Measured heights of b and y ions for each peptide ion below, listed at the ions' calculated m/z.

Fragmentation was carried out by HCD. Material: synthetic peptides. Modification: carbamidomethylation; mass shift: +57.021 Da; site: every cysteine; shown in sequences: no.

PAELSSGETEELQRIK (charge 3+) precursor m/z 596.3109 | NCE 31
147.113 0.15 = y1;
169.097 0.58 = b2;
260.197 0.06 = y2;
298.140 0.42 = b3;
329.224 0.04 = y5 2+;
393.745 0.05 = y6 2+;
411.224 0.19 = b4;
416.298 0.10 = y3;
458.267 0.03 = y7 2+;
498.256 0.07 = b5;
508.790 0.13 = y8 2+;
544.357 0.18 = y4;
573.312 0.03 = y9 2+;
601.822 0.12 = y10 2+;
645.338 0.26 = y11 2+;
657.441 0.18 = y5;
688.854 0.75 = y12 2+;
745.396 0.56 = y13 2+;
764.368 0.05 = b14 2+;
771.352 0.09 = b8;
786.483 0.19 = y6;
809.918 0.85 = y14 2+;
845.436 1.00 = y15 2+;
915.526 0.12 = y7;
1016.573 0.08 = y8;
1202.638 0.04 = y10;
1289.670 0.05 = y11;
1376.702 0.05 = y12

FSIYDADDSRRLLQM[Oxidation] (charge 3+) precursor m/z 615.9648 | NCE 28
166.053 0.40 = y1;
235.108 0.23 = b2;
460.261 0.09 = y7 2+;
517.774 0.05 = y8 2+;
610.806 0.12 = y10 2+;
668.320 0.34 = y11 2+;
749.851 1.00 = y12 2+;
806.393 0.72 = y13 2+;
840.921 0.08 = b14 2+;
849.909 0.53 = y14 2+

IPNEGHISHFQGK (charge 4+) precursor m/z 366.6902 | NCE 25
147.113 0.04 = y1;
204.134 0.09 = y2;
240.134 0.02 = y4 2+;
308.664 0.06 = y5 2+;
324.659 0.03 = b6 2+;
332.193 0.05 = y3;
337.510 0.01 = y9 3+;
352.180 0.07 = y6 2+;
408.722 0.06 = y7 2+;
418.539 0.02 = y11 3+;
439.883 0.01 = b12 3+;
450.890 1.00 = y12 3+;
477.251 0.07 = y8 2+;
479.261 0.12 = y4;
505.762 0.13 = y9 2+;
511.251 0.01 = b5;
566.780 0.01 = b10 2+;
570.283 0.15 = y10 2+;
616.320 0.09 = y5;
627.305 0.43 = y11 2+;
648.310 0.02 = b6;
703.352 0.21 = y6;
816.436 0.07 = y7;
953.495 0.01 = y8;
1010.517 0.01 = y9

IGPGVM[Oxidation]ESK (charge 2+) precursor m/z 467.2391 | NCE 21
147.113 0.01 = y1;
171.113 0.05 = b2;
234.145 0.03 = y2;
268.166 0.01 = b3;
325.187 0.01 = b4;
363.187 0.01 = y3;
382.186 1.00 = y7 2+;
410.697 0.20 = y8 2+;
424.255 0.01 = b5;
510.223 0.03 = y4;
571.291 0.01 = b6;
609.291 0.01 = y5;
666.313 0.03 = y6;
700.333 0.01 = b7;
763.365 0.10 = y7;
787.365 0.01 = b8;
820.387 0.17 = y8

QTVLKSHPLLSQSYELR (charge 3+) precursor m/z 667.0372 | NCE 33
175.119 0.18 = y1;
230.114 0.13 = b2;
288.203 0.34 = y2;
329.182 0.04 = b3;
442.266 0.02 = b4;
580.309 0.09 = y4;
603.330 0.35 = y10 2+;
671.859 0.07 = y11 2+;
715.375 0.07 = y12 2+;
779.423 0.20 = y13 2+;
794.452 0.04 = b7;
795.400 0.22 = y6;
835.965 0.23 = y14 2+;
882.432 1.00 = y7;
885.499 0.20 = y15 2+;
936.023 0.06 = y16 2+;
995.516 0.82 = y8;
1108.600 0.18 = y9;
1205.652 0.57 = y10

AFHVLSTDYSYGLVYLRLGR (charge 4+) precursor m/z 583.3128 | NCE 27
175.119 0.01 = y1;
219.113 0.01 = b2;
232.140 0.01 = y2;
284.666 0.01 = b5 2+;
307.708 0.01 = y5 2+;
328.182 0.01 = b6 2+;
345.224 0.01 = y3;
356.172 0.07 = b3;
378.706 0.01 = b7 2+;
389.240 0.03 = y6 2+;
403.908 0.06 = y10 3+;
432.919 0.01 = y11 3+;
436.219 0.06 = b8 2+;
438.774 0.09 = y7 2+;
455.240 0.09 = b4;
487.273 0.02 = y12 3+;
495.316 0.10 = y8 2+;
501.326 0.01 = y4;
517.751 0.02 = b9 2+;
523.827 1.00 = y9 2+;
561.267 0.04 = b10 2+;
568.324 0.11 = b5;
605.359 0.75 = y10 2+;
648.875 0.81 = y11 2+;
655.356 0.05 = b6;
671.309 0.01 = b12 2+;
730.406 0.19 = y12 2+;
756.404 0.01 = b7;
777.473 0.01 = y6;
787.920 0.07 = y13 2+;
838.444 0.01 = y14 2+;
871.431 0.23 = b8;
881.960 0.01 = y15 2+;
1034.494 0.05 = b9;
1121.526 0.04 = b10;
1341.611 0.01 = b12

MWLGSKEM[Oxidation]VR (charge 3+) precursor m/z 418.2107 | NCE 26
175.119 0.07 = y1;
274.187 0.01 = y2;
318.127 0.23 = b2;
339.684 0.07 = y5 2+;
383.200 0.10 = y6 2+;
411.711 0.54 = y7 2+;
421.223 0.03 = y3;
431.211 0.01 = b3;
468.253 1.00 = y8 2+;
550.265 0.15 = y4;
561.292 0.41 = y9 2+;
678.360 0.05 = y5;
765.392 0.04 = y6;
822.414 0.19 = y7

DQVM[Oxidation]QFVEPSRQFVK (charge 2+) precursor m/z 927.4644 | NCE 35
147.113 0.14 = y1;
244.093 1.00 = b2;
246.181 0.16 = y2;
343.161 0.42 = b3;
393.250 0.05 = y3;
490.197 0.15 = b4;
521.308 0.03 = y4;
618.255 0.06 = b5;
618.840 0.02 = y10 2+;
677.409 0.04 = y5;
682.870 0.02 = y11 2+;
756.387 0.06 = y12 2+;
764.441 0.04 = y6;
765.324 0.07 = b6;
805.922 0.02 = y13 2+;
861.494 0.81 = y7;
864.392 0.02 = b7;
990.537 0.37 = y8;
1089.605 0.36 = y9;
1236.674 0.30 = y10;
1364.732 0.12 = y11;
1511.767 0.01 = y12

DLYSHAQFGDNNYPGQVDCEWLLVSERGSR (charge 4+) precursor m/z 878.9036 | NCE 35
175.119 0.20 = y1;
229.118 0.14 = b2;
319.172 0.10 = y3;
392.182 0.03 = b3;
475.274 0.07 = y4;
601.836 0.12 = y10 2+;
616.273 0.04 = b5;
663.327 0.03 = y17 3+;
666.357 0.07 = y11 2+;
687.310 0.17 = b6;
746.372 0.46 = y12 2+;
790.417 0.08 = y7;
803.886 0.15 = y13 2+;
815.368 0.17 = b7;
853.420 0.16 = y14 2+;
903.501 0.05 = y8;
917.449 0.09 = y15 2+;
945.960 0.27 = y16 2+;
962.437 0.12 = b8;
994.486 1.00 = y17 2+;
1019.458 0.05 = b9;
1331.707 0.04 = y11

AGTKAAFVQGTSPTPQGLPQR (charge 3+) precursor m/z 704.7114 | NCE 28
175.119 0.07 = y1;
373.713 0.10 = b8 2+;
398.227 0.95 = y7 2+;
400.230 0.56 = y3;
437.743 0.09 = b9 2+;
466.253 0.10 = b10 2+;
497.277 0.27 = y9 2+;
500.283 0.08 = b6;
516.777 0.08 = b11 2+;
540.793 0.15 = y10 2+;
570.336 0.19 = y5;
647.351 0.21 = b7;
659.344 0.08 = b14 2+;
746.420 0.33 = b8;
795.447 0.89 = y7;
874.478 0.20 = b9;
896.495 0.12 = y8;
993.548 1.00 = y9;
1080.580 0.21 = y10;
1119.579 0.15 = b12

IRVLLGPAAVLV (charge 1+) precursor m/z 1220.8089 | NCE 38
231.170 0.22 = y2;
270.192 1.00 = b2;
369.261 0.55 = b3;
482.345 0.62 = b4;
569.366 0.39 = y6;
595.429 0.43 = b5;
626.387 0.17 = y7;
652.450 0.61 = b6;
820.540 0.34 = b8;
891.577 0.41 = b9;
990.646 0.30 = b10;
1103.730 0.37 = b11;
1107.725 0.22 = y11

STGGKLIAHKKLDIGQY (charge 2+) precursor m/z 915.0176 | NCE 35
182.081 0.10 = y1;
189.087 0.18 = b2;
303.130 0.22 = b4;
310.140 0.12 = y2;
367.161 0.12 = y3;
431.225 0.46 = b5;
480.245 0.08 = y4;
497.296 0.07 = b10 2+;
544.309 1.00 = b6;
561.343 0.10 = b11 2+;
617.885 0.17 = b12 2+;
657.393 0.41 = b7;
675.399 0.55 = b13 2+;
699.909 0.04 = y12 2+;
728.430 0.27 = b8;
731.941 0.50 = b14 2+;
760.451 0.15 = b15 2+;
763.956 0.03 = y13 2+;
792.467 0.10 = y14 2+;
820.978 0.10 = y15 2+;
824.481 0.36 = b16 2+;
836.451 0.35 = y7;
865.489 0.39 = b9;
964.546 0.25 = y8;
993.584 0.32 = b10;
1101.605 0.27 = y9;
1121.679 0.10 = b11;
1172.642 0.31 = y10;
1234.763 0.11 = b12;
1285.726 0.20 = y11;
1349.790 0.20 = b13;
1398.810 0.20 = y12;
1462.874 0.08 = b14;
1519.896 0.08 = b15;
1640.948 0.04 = y15

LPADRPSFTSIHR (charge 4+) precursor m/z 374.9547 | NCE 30
156.593 0.07 = y2 2+;
175.119 0.44 = y1;
211.144 0.07 = b2;
213.135 0.03 = y3 2+;
256.651 0.07 = y4 2+;
307.174 0.06 = y5 2+;
312.178 0.41 = y2;
425.262 0.21 = y3;
429.558 0.06 = y11 3+;
461.909 0.13 = y12 3+;
512.294 0.40 = y4;
550.802 0.16 = y9 2+;
608.315 0.28 = y10 2+;
613.342 0.26 = y5;
643.834 1.00 = y11 2+;
760.410 0.04 = y6;
944.495 0.11 = y8

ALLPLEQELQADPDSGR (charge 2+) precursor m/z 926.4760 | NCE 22
175.119 0.02 = y1;
185.128 0.06 = b2;
232.140 0.02 = y2;
298.213 0.06 = b3;
319.172 0.03 = y3;
395.265 0.02 = b4;
508.349 0.01 = b5;
531.252 0.22 = y5;
637.392 0.04 = b6;
646.279 0.12 = y6;
717.316 0.10 = y7;
765.451 0.03 = b7;
777.873 1.00 = y14 2+;
834.415 0.19 = y15 2+;
894.493 0.04 = b8;
958.459 0.06 = y9;
1007.577 0.04 = b9;
1087.501 0.03 = y10;
1135.636 0.05 = b10;
1206.673 0.06 = b11;
1215.560 0.05 = y11;
1321.700 0.07 = b12;
1344.603 0.04 = y12;
1554.740 0.10 = y14